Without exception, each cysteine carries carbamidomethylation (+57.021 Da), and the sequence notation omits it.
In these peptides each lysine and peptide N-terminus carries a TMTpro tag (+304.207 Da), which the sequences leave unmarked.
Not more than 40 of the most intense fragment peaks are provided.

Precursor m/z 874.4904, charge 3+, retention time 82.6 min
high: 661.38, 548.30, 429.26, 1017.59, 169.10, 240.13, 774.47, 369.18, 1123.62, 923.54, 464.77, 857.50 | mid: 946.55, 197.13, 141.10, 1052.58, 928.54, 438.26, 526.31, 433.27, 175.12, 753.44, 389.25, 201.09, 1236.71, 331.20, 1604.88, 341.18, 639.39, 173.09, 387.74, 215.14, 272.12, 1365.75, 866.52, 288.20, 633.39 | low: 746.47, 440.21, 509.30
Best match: QDLLTAAPAAEIAEGLNLHTIR
P(correct): 99%
Also possible: none
Modifications: only the fixed ones; Calculated monoisotopic mass: 2620.4509 Da; Explained intensity: 85%; Bonds covered: 18 of 21; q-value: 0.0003; Organism: Rattus norvegicus
Peak labels: 175.12 [y1], 288.20 [y2], 389.25 [y3], 526.31 [y4], 639.39 [y5], 753.44 [y6], 866.52 [y7], 923.54 [y8], 1052.58 [y9], 1123.62 [y10], 1236.71 [y11], 1365.75 [y12], 1604.88 [y15], 433.27 [b1], 548.30 [b2], 661.38 [b3], 774.47 [b4], 946.55 [b6], 1017.59 [b7], 857.50 [b5-H2O], 928.54 [b6-H2O], 633.39 [a3], 746.47 [a4], 141.10 [internal AP-CO], 169.10 [internal AP], 173.09 [internal TA], 197.13 [internal LT-H2O], 201.09 [internal AE], 215.14 [internal LT], 240.13 [internal AAP], 272.12 [internal AAE], 341.18 [internal TAAP], 369.18 [internal PAAE]

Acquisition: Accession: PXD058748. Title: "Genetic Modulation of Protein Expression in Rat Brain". The material is from Rattus norvegicus. For digestion, trypsin was used. The mass spectrometer used was Orbitrap Fusion, with HCD as the fragmentation method.